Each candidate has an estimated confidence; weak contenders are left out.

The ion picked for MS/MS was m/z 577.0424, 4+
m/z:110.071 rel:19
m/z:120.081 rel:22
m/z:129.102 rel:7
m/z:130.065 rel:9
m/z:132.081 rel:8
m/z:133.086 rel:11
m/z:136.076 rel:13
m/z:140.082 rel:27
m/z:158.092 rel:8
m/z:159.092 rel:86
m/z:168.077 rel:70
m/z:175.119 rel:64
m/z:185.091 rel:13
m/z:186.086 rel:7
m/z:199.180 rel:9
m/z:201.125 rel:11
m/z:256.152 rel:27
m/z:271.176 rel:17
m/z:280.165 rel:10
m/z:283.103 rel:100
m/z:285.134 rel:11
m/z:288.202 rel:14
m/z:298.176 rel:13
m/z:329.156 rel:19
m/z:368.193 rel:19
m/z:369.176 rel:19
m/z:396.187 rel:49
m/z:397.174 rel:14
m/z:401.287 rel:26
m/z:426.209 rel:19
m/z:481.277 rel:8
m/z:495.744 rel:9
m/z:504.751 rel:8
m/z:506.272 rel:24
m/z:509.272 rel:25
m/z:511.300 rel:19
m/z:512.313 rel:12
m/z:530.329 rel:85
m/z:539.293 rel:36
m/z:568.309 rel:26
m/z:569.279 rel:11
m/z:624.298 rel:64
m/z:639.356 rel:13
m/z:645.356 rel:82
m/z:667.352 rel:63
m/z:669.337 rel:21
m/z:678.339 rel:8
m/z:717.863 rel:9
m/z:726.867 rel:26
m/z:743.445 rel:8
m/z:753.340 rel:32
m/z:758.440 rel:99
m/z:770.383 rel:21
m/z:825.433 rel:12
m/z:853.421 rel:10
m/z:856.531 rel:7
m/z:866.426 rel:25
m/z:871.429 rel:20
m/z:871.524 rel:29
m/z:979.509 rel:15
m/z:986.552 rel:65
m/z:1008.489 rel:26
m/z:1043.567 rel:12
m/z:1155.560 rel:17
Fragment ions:
- y1, 175.119
- y4, 506.272
- y5, 669.337
- y6, 770.383
- y7, 871.429
- y8, 1008.489
- y8^2+, 504.751
- y9, 1155.560
- y11^2+, 678.339
- y12^2+, 726.867
- b3, 329.156
- b4, 426.209
- b5, 539.293
- b6, 667.352
- b12^2+, 717.863
- y1-17, 158.092
- y8-18^2+, 495.744
- y9-18^2+, 569.279
- a5, 511.300
- a6, 639.356
- internal PSI-18, 280.165
- internal PSI, 298.176
- H immonium, 110.071
- F immonium, 120.081
- Y immonium, 136.076
- W immonium, 159.092
Best candidate: GRDPIQWPSIFHTTYPFSR
Chance of being right: 99%
PTMs: none; Formula: C108H153N29O28; Precursor mass error: -1.5 ppm; Cleavages seen: 13 of 18; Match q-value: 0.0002; Protein match: Uncharacterized protein (GEV33_012053, A0A8J6HBJ5); Precursor neutral mass: 2304.140 Da

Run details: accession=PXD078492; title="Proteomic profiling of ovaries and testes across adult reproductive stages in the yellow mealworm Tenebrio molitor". Sample from Tenebrio molitor. Sample details: material: ovary; time: 1 days post-eclosion. Proteins were subjected to digestion with trypsin. These are HCD spectra acquired on Q Exactive HF.